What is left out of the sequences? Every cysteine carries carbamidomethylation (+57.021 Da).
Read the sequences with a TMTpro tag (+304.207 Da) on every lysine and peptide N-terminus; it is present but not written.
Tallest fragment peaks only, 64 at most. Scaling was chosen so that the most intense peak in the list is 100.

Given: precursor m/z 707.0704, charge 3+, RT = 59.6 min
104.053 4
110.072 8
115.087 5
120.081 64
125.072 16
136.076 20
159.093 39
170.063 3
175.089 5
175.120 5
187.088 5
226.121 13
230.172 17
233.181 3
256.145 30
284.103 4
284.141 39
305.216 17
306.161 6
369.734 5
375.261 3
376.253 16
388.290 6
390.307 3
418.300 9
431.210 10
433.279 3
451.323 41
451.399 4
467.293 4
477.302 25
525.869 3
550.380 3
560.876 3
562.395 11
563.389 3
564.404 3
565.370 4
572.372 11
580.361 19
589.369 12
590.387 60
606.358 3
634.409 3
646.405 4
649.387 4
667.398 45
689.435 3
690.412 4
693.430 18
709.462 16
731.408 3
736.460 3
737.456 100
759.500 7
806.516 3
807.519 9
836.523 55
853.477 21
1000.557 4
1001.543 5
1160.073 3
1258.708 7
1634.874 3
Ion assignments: y1+ (451.323); y2+ (580.361); y3+ (667.398); y4+ (853.477); b1+ (376.253); b2+ (477.302); b3+ (590.387); b4+ (737.456); b5+ (836.523); y3-H2O+ (649.387); b3-H2O+ (572.372); a3+ (562.395); a4+ (709.462); internal PW-CO (256.145); internal PW (284.141); internal PWF (431.210); imm F (120.081); imm W (159.093); cleaved tag (305.216)
Likeliest peptide: ATIFVPWFWSEK (0.99)
Share of listed intensity explained: 70%; Bond coverage: 9 of 11; Measured neutral mass: 2118.189 Da

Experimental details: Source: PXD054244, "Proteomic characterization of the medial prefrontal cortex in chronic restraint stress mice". Taxonomy: Mus musculus. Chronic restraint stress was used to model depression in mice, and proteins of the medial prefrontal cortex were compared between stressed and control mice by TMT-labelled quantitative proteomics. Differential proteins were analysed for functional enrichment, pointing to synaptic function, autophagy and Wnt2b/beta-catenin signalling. Conditions of this sample: material: medial prefrontal cortex. The proteins had been digested by trypsin. Spectra from Orbitrap Fusion Lumos.